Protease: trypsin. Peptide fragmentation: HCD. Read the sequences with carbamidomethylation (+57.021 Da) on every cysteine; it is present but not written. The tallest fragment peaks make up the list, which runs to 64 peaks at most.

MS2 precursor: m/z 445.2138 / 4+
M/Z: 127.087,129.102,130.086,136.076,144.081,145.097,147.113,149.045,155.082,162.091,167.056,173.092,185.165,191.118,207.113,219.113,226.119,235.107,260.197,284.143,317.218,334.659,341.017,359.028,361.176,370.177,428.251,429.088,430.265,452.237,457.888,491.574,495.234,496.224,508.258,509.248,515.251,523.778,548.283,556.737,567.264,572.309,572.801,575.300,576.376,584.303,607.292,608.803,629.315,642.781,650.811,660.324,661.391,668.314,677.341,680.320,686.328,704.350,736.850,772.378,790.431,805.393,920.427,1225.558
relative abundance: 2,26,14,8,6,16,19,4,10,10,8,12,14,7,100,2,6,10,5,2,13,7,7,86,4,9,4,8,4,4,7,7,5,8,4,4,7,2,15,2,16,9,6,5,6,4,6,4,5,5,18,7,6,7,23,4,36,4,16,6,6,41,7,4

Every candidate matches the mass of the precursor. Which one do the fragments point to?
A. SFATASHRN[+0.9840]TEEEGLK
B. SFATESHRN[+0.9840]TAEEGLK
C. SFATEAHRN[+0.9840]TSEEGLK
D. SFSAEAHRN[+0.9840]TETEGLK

A, peptide SFATASHRN[+0.9840]TEEEGLK. Compare the matched b and y ions: 16 for A, 11 for B, 11 for C and 6 for D.

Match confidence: 99%
Labelled peaks: 147.11 is y1 +K | 260.20 is y2 +L | 317.22 is y3 +G | 575.30 is y5 +EE | 704.35 is y6 +E | 805.39 is y7 +T | 920.43 is y8 +N[+0.9840] | 607.29 is y10^2 +HR | 650.81 is y11^2 +S | 686.33 is y12^2 +A | 457.89 is y12^3 | 736.85 is y13^2 +T | 491.57 is y13^3 | 772.38 is y14^2 +A | 515.25 is y14^3 | 235.11 is b2 +SF | 129.10 is y1-H2O | 130.09 is y1-NH3 | 428.25 is y4-H2O | 207.11 is a2 | 145.10 is internal-AT-CO | 155.08 is internal-AT-H2O | 173.09 is internal-AT | 191.12 is internal-FA-CO | 219.11 is internal-FA | 452.24 is internal-ASHR | 496.22 is internal-SHRN[+0.9840]